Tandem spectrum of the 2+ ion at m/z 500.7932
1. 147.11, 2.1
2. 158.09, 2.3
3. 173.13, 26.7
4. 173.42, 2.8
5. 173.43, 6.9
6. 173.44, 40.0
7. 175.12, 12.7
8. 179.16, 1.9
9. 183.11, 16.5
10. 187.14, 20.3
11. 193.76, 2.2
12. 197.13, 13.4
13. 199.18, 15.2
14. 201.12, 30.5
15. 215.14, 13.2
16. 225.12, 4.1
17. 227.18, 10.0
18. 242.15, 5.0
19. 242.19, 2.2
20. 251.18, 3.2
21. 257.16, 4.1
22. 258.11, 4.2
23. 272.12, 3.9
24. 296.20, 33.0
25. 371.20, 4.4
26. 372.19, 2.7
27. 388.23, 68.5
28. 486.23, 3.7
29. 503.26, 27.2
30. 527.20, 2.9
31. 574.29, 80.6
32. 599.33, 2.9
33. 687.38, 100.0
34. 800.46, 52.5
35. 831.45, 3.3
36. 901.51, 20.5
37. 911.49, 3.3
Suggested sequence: VTILADGGVR
Estimated confidence: 0.99
Modifications: none
Chemical formula: C43H77N13O14
Monoisotopic mass: 999.5713 Da
Precursor error: +0.6 ppm
Intensity explained: 86%
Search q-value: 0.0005
Protein match: L-lactate oxidase (CD630_12630, Q18BC8)
Species: Clostridioides difficile
Order taken from the database: G7-V9
Marked peaks: 158.09 -> y1-NH3, 173.13 -> a2, 175.12 -> y1, 183.11 -> b2-H2O, 187.14 -> internal TI-CO, 197.13 -> internal TI-H2O, 199.18 -> internal IL-CO, 201.12 -> b2, 215.14 -> internal TI, 227.18 -> internal IL, 257.16 -> y2-NH3, 296.20 -> b3-H2O, 371.20 -> y4-NH3, 388.23 -> y4, 486.23 -> y5-NH3, 503.26 -> y5, 574.29 -> y6, 687.38 -> y7, 800.46 -> y8, 901.51 -> y9

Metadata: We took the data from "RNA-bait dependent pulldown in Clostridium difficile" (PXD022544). Sampled organism(s): Clostridioides difficile 630. Sample conditions: strain: 630; material: cell lysate; extract: RNA-bait pull-down eluate (streptavidin beads). The protease used was trypsin. Fragmentation by HCD; spectra measured on Orbitrap Fusion.